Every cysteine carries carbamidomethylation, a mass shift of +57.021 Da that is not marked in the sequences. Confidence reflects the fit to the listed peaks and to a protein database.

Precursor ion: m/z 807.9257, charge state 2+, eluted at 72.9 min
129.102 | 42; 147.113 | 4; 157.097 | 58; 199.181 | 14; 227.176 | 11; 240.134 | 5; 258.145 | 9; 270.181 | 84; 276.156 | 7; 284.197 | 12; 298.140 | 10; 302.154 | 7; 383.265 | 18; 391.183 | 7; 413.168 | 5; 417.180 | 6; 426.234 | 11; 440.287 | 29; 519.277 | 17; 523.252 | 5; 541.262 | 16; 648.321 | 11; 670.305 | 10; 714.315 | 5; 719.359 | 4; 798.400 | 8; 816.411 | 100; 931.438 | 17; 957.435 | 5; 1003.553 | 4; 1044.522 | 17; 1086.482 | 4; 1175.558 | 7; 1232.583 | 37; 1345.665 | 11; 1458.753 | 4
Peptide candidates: {"[Carbamyl]-ILLGMLDPAEKDEK": 0.99}
PTMs: carbamylation on the N-terminus
Formula: C70H119N17O24S
Matched intensity: 96%
Protein match: Peroxiredoxin-6 (PRDX6, P30041)
Taxon: Homo sapiens
Residues the ladder does not order: none
Explained peaks:
- a1, 129.102
- y1, 147.113
- b1, 157.097
- int(LL-28), 199.181
- int(LL), 227.176
- y2-18, 258.145
- b2, 270.181
- y2, 276.156
- int(LLG), 284.197
- int(PAE), 298.140
- int(LGM), 302.154
- b3, 383.265
- y3, 391.183
- int(DPAE), 413.168
- int(GMLD), 417.180
- int(PAEK), 426.234
- b4, 440.287
- y4, 519.277
- int(PAEKD), 541.262
- y5, 648.321
- int(PAEKDE), 670.305
- y6, 719.359
- y7-18, 798.400
- y7, 816.411
- y8, 931.438
- y9, 1044.522
- y10, 1175.558
- y11, 1232.583
- y12, 1345.665
- y13, 1458.753

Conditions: Organism: Homo sapiens. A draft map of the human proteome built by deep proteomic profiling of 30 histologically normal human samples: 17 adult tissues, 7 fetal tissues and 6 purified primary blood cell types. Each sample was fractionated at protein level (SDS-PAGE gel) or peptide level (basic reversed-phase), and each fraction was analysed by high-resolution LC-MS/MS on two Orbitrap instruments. Sample details: clinical group: histologically normal; time: adult; material: monocytes; extract: basic reversed-phase peptide fractionation; method: basic reversed-phase fractionation, LTQ Orbitrap Elite; fraction: 02. Precursors were fragmented using HCD.